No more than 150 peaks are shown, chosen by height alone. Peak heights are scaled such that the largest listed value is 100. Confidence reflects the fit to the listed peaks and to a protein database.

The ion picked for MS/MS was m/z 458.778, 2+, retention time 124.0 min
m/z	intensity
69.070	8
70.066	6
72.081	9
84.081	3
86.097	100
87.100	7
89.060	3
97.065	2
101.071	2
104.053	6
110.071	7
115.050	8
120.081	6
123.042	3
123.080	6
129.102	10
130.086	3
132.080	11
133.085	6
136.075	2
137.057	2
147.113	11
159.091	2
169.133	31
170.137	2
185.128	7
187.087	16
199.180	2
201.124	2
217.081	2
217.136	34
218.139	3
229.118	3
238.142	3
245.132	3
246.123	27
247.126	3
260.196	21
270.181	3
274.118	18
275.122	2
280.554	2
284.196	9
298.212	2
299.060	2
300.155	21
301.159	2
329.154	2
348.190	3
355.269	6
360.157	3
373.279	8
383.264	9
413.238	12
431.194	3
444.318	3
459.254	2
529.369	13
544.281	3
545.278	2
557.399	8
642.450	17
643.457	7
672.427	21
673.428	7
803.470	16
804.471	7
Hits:
- IMDLALLK [99%]
Elemental formula: C42H77N9O11S
Bond coverage: 7 of 7
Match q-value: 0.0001
Observed mass: 915.541 Da
Residues whose order the peaks leave open: none
Fragment assignments:
* 147.11 = y1
* 260.20 = y2
* 373.28 = y3
* 444.32 = y4
* 557.40 = y5
* 672.43 = y6
* 803.47 = y7
* 245.13 = b2
* 360.16 = b3
* 544.28 = b5
* 129.10 = y1-H2O
* 130.09 = y1-NH3
* 355.27 = y3-H2O
* 217.14 = a2
* 185.13 = internal LA
* 201.12 = internal DL-CO
* 229.12 = internal DL
* 298.21 = internal LAL
* 300.16 = internal DLA
* 413.24 = internal DLAL
* 431.19 = internal MDLA
* 84.08 = imm(K-NH3)
* 86.10 = imm(L/I)
* 104.05 = imm(M)
* 87.10 = imm(L/I) isotope
* 218.14 = a2 isotope
* 301.16 = internal DLA isotope
* 673.43 = y6 isotope
* 804.47 = y7 isotope

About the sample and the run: The specimen is from Saccharomyces cerevisiae. The digestion used trypsin. Measurements were performed with Q Exactive as the instrument.